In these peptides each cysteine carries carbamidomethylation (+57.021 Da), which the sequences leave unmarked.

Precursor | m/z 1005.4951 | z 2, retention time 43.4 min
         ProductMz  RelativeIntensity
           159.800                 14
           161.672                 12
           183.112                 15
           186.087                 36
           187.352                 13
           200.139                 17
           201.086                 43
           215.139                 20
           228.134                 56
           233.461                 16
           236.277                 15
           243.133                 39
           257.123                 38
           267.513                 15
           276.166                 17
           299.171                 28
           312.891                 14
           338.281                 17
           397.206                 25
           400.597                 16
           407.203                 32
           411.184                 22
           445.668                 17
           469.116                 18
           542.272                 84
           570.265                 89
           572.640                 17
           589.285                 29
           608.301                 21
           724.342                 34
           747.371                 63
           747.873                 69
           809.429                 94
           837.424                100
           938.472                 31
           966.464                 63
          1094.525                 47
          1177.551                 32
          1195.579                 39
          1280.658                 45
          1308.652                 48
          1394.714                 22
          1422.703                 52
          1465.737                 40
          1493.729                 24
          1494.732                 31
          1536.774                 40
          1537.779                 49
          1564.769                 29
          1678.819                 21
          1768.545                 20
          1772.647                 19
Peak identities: b3 = 407.203; b4 = 570.265; b6 = 724.342; b7 = 837.424; b8 = 966.464; b9 = 1094.525; b10 = 1195.579; b11 = 1308.652; b12 = 1422.703; b13 = 1493.729; b13++ = 747.371; b14 = 1564.769; b15 = 1678.819; y2-H2O = 201.086; b10-H2O = 1177.551; b10-H2O++ = 589.285; a4 = 542.272; a7 = 809.429; a8 = 938.472; a11 = 1280.658; a13 = 1465.737; a14 = 1536.774; int(NA) = 186.087; int(LN-CO) = 200.139; int(TL) = 215.139; int(LN) = 228.134; int(IE) = 243.133; int(NAA) = 257.123; int(LNA) = 299.171; int(PGIE) = 397.206; b13++ iso1 = 747.873; b13 iso1 = 1494.732; a14 iso1 = 1537.779
Peptide call: RYSYPGIEQTLNAANLEA
Conf.: secure
Intensity explained: 82%
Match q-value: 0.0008
Protein match: RagB/SusD domain protein (Fjoh_0404, A5FMX2)
Organism: Flavobacterium johnsoniae

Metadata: Source organism: Flavobacterium johnsoniae UW101. Experimental condition: strain: UW101; extract: SDS-PAGE gel bands, trypsin digest. Proteolysis was carried out with trypsin. For these measurements the instrument was Orbitrap Fusion Lumos.